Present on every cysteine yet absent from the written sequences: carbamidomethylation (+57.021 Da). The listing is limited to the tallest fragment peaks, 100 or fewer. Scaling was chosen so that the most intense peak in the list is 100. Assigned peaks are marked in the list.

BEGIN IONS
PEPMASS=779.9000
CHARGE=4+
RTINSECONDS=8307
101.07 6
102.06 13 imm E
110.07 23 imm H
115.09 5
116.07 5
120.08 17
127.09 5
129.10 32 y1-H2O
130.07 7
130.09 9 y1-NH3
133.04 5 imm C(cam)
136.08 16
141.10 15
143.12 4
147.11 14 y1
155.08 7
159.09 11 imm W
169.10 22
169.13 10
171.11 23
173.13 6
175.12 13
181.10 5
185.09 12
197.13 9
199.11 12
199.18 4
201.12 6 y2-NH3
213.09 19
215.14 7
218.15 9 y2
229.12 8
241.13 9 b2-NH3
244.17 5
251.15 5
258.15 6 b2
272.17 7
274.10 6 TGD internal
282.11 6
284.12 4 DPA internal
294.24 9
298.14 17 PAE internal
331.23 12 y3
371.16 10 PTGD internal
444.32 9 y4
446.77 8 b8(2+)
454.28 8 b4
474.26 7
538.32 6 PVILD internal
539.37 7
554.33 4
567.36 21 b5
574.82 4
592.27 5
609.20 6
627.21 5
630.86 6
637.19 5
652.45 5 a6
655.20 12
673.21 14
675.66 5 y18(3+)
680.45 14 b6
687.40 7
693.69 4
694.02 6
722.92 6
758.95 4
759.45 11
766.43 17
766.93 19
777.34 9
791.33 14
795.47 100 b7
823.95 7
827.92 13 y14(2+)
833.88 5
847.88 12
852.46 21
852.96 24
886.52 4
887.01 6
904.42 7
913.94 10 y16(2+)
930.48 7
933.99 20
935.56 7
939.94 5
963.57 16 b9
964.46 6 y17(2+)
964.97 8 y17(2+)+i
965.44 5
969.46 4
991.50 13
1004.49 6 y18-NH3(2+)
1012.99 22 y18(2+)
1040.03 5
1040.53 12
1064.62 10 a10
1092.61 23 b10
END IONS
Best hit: TRPVILDPAEPTGDVGGGDRWCWHLLAK
Posterior probability: 0.99
Mods: only the fixed ones
Formula: C139H214N40O40S
Theoretical neutral mass: 3115.5662 Da
Mass error: +1.5 ppm
Bonds covered: 15 of 27
Protein match: 2'-5'-oligoadenylate synthase 2 (OAS2, P29728)
Position in protein: 631-658
Protein's organism: Homo sapiens
Precursor neutral mass: 3115.571 Da
Residues whose order the peaks leave open: T1-R2, P3-V4, G13-D14, V15-H24

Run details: The sample was prepared from Homo sapiens. Proteolysis: trypsin. Fragmentation method: HCD.